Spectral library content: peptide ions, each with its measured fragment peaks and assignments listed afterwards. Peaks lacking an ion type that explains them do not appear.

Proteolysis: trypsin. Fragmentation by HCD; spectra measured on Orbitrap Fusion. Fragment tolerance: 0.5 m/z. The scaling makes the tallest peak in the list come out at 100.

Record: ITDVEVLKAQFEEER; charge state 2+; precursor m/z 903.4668
- 175.17 17.26 y1
- 215.20 13.80 b2
- 304.24 22.81 y2
- 312.20 13.83 b3-H2O
- 330.25 31.50 b3
- 401.27 19.01 a4
- 429.27 17.87 b4
- 433.29 16.52 y3
- 530.35 15.75 a5
- 544.34 21.23 y4-H2O
- 558.37 35.33 b5
- 657.39 35.96 b6
- 658.38 16.78 b6+i
- 689.55 19.32 y11²⁺
- 709.39 18.19 y5
- 770.52 17.18 b7
- 796.69 37.95 y13²⁺
- 837.49 31.67 y6
- 847.13 50.13 y14²⁺
- 894.73 32.41 prec-H2O²⁺
- 908.52 100.00 y7
- 909.51 42.74 y7+i
- 969.64 16.14 b9
- 1036.58 88.39 y8
- 1037.59 37.80 y8+i
- 1149.59 66.25 y9
- 1150.65 26.52 y9+i
Probability: 0.99